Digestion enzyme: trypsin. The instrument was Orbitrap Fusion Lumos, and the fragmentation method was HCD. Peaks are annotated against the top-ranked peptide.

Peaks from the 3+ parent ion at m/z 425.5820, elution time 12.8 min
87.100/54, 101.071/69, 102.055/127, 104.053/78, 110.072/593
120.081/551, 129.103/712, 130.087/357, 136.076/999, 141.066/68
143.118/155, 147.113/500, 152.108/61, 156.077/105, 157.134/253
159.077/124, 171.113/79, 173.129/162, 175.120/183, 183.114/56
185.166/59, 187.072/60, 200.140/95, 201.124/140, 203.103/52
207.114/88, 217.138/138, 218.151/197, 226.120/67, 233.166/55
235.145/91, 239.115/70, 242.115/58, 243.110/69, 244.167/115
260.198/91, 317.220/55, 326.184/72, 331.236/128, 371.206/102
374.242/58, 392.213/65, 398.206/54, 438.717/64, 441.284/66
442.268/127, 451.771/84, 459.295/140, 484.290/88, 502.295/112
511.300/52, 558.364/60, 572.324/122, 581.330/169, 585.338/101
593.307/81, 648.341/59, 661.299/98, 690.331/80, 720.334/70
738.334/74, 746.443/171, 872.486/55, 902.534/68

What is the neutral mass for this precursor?
1273.724 Da, from (m/z − 1.00728) × 3.

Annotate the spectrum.
102.055: imm. E; 129.103: y1-H2O; 130.087: y1-NH3; 143.118: a2; 147.113: y1; 171.113: b2; 200.140: y2-H2O; 201.124: y2-NH3; 218.151: y2; 244.167: a3; 331.236: y3; 442.268: y4-H2O; 451.771: y9++; 502.295: y10++; 572.324: y12-H2O++; 581.330: y12++; 746.443: y7; 902.534: y9

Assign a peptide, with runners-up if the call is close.
LGTTGVGKTELAK (confident, 99%)

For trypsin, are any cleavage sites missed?
The sequence shows 1: after K8.